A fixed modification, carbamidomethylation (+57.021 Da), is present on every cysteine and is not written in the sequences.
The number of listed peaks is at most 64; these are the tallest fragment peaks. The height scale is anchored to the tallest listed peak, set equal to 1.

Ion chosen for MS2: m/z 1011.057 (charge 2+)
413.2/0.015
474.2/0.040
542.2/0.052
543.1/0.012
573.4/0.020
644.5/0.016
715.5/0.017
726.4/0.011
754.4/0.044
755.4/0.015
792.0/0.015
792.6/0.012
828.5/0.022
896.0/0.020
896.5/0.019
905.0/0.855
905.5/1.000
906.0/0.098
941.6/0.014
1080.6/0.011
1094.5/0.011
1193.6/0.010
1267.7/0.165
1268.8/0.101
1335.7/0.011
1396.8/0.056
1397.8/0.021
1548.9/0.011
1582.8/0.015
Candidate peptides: {"LVPEWEPTQILAAVAEVR": 0.99}
PTMs: none
Molecular formula: C93H149N23O27
Calculated monoisotopic mass: 2020.0993 Da
Explained intensity: 52%
Backbone bonds with an ion: 9 of 17
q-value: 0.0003
Protein match: Uncharacterized protein (BAE27_15790, A0A1E7YXA0)
Position in protein: 69-86
Observed mass: 2020.099 Da
Order not shown by the fragments: L1-V2, P3-W5, P7-Q9, A15-R18
Peak identities: 905.0 y16²⁺, 1267.7 y12, 1268.8 y12 isotope, 1396.8 y13, 754.4 b6, 474.2 y4, 828.5 y8, 1397.8 y13 isotope, 573.4 y5, 896.0 y16-H2O²⁺, 715.5 y7, 644.5 y6, 755.4 b6 isotope, 1080.6 b9

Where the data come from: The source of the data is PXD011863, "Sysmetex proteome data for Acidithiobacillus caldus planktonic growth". Taxon: Acidithiobacillus caldus. Experimental condition: material: planktonic cells. The proteins had been digested by trypsin. Spectrometer: LTQ Orbitrap Elite. Fragment masses are of low resolution, good to about 0.5 m/z.